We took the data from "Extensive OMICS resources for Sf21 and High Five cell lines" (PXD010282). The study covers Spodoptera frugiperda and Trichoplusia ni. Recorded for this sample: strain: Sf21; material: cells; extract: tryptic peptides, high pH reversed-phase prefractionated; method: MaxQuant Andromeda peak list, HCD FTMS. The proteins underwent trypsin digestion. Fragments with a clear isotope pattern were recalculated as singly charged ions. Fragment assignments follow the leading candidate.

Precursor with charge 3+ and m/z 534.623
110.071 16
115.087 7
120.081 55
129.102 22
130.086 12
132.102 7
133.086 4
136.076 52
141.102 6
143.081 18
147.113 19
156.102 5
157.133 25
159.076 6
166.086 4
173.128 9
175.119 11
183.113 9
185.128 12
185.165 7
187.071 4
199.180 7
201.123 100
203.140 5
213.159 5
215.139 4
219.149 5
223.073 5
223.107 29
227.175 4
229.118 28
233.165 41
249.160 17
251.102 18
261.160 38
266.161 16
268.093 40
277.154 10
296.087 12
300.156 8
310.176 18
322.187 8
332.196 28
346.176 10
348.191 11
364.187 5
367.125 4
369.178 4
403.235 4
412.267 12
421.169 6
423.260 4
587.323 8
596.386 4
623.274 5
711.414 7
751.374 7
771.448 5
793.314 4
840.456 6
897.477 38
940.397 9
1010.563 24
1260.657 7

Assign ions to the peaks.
{"147.113": "y1", "412.267": "y3", "596.386": "y5", "711.414": "y6", "840.456": "y7", "897.477": "y8", "1010.563": "y9", "1260.657": "y11", "229.118": "b2", "129.102": "y1-H2O", "130.086": "y1-NH3", "201.123": "a2", "300.156": "internal LGE", "322.187": "internal AIH", "346.176": "internal LSY-H2O", "364.187": "internal LSY", "110.071": "Imm-H", "136.076": "Imm-Y"}

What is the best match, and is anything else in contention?
DLLSYLGEDAIHKK - 99%

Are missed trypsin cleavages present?
Yes: after K13 (1 in all).

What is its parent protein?
U4/U6 small nuclear ribonucleoprotein Prp4 (LOC118278859, A0A9R0E688, Spodoptera frugiperda), residues 120 to 133; number of other genes with the same peptide: 2.

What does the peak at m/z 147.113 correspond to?
m/z 147.113 corresponds to y1, i.e. the last residue (K), charge 1+.